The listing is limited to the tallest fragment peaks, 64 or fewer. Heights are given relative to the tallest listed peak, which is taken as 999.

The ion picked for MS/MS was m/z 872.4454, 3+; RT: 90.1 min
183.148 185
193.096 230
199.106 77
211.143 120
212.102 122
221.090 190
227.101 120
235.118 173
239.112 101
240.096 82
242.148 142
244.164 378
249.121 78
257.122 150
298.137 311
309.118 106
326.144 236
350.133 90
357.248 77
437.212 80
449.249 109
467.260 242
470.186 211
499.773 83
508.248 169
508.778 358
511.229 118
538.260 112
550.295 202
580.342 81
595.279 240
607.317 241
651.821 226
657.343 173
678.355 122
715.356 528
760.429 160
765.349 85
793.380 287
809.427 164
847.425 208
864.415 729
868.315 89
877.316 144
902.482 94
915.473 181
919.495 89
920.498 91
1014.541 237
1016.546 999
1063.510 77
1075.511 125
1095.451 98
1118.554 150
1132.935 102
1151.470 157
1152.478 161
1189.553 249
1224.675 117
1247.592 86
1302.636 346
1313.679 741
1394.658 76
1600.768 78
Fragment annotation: 257.12 [y2 +HT]; 467.26 [y4 +PI]; 580.34 [y5 +L]; 919.50 [y8 +PQN]; 1016.55 [y9 +P]; 508.78 [y9(2+)]; 1313.68 [y12 +PAE]; 657.34 [y12(2+)]; 242.15 [b3 +VAA]; 508.25 [b5 +EH]; 607.32 [b6 +V]; 678.36 [b7 +A]; 793.38 [b8 +D]; 864.42 [b9 +A]; 1075.51 [b11 +PN]; 538.26 [b11(2+)]; 1189.55 [b12 +N]; 595.28 [b12(2+)]; 1302.64 [b13 +L]; 651.82 [b13(2+)]; 239.11 [y2-H2O]; 449.25 [y4-H2O]; 499.77 [y9-H2O(2+)]; 183.15 [int. LP-CO]; 199.11 [int. EP-CO]; 211.14 [int. LP]; 212.10 [int. PN]; 227.10 [int. EP]; 298.14 [int. PAE]; 326.14 [int. PNN]; 437.21 [int. AEHV]; 550.30 [int. PPQNL]; 920.50 [y8 M+1]
ID: VAAEHVADAPNNLPAEPPQNLPIHT [99%]
Mods: none | Formula: C115H179N33O37 | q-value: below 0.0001 | Residues the ladder does not order: V1-A3, E4-H5, P10-N11, P14-E16, P18-N20, P22-I23, H24-T25

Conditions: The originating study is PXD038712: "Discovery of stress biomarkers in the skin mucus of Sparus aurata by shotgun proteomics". Species of origin: Sparus aurata. Skin mucus diluted, solubilised with DTT/EDTA buffer, cleaned up with a 2D clean-up kit, SP3 preparation, trypsin/LysC digestion; nanoLC C18 (50 cm) on Q Exactive, positive DDA top-10 HCD. Sample details: material: skin mucus; treatment: hypoxia. The protease used was trypsin. Instrument used: Q Exactive.